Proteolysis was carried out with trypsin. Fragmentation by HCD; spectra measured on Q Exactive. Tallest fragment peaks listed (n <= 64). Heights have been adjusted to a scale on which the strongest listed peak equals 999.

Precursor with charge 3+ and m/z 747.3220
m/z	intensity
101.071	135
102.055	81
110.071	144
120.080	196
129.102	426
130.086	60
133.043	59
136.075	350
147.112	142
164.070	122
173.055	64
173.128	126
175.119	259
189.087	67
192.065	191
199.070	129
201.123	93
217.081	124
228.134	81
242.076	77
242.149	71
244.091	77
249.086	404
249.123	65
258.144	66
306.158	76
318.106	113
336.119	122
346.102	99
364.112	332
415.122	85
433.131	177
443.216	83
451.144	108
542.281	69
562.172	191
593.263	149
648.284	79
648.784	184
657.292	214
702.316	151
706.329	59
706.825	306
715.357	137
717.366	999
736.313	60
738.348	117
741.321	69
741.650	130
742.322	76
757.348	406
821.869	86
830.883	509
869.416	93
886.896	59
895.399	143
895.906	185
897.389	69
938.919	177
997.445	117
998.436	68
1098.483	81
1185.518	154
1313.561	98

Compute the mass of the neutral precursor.
Evaluating 3 × (m/z − 1.00728) gives 2238.944 Da.

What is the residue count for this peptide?
Length: 19 residues.

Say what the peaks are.
175.119 is y1+ +R; 306.158 is y2+ +M; 443.216 is y3+ +H; 542.281 is y4+ +V; 702.316 is y5+ +C[Carbamidomethyl]; 997.445 is y8+ +TGH; 1098.483 is y9+ +T; 1185.518 is y10+ +S; 593.263 is y10++; 657.292 is y11++ +Q; 706.825 is y12++ +V; 757.348 is y13++ +T; 830.883 is y14++ +F; 895.399 is y15++ +E; 938.919 is y16++ +S; 192.065 is b1+ +[Formyl]-Y; 249.086 is b2+ +G; 364.112 is b3+ +D; 451.144 is b4+ +S; 648.284 is y11-H2O++; 648.784 is y11-NH3++; 886.896 is y15-NH3++; 346.102 is b3-H2O+; 433.131 is b4-H2O+; 562.172 is b5-H2O+; 164.070 is a1+; 336.119 is a3+; 741.321 is prec-H2O+++; 173.055 is int GD; 173.128 is int TV-CO; 189.087 is int ST; 199.070 is int SE-H2O; 201.123 is int TV; 217.081 is int SE; 228.134 is int VQ; 249.123 is int FT; 101.071 is imm(Q); 102.055 is imm(E); 110.071 is imm(H); 120.080 is imm(F); 133.043 is imm(C(cam)); 136.075 is imm(Y); 741.650 is prec-H2O+++ M+1; 895.906 is y15++ M+1

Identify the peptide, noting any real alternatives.
#1 [Formyl]-YGDSEFTVQSTTGHC[Carbamidomethyl]VHMR	85%

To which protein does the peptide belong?
Heterogeneous nuclear ribonucleoprotein F (HNRNPF, P52597), residues 276 to 294.

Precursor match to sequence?
Error in ppm: +0.9 (calculated m/z 747.3214).

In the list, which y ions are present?
y1, y2, y3, y4, y5, y8, y9, y10, y11, y12, y13, y14, y15 and y16.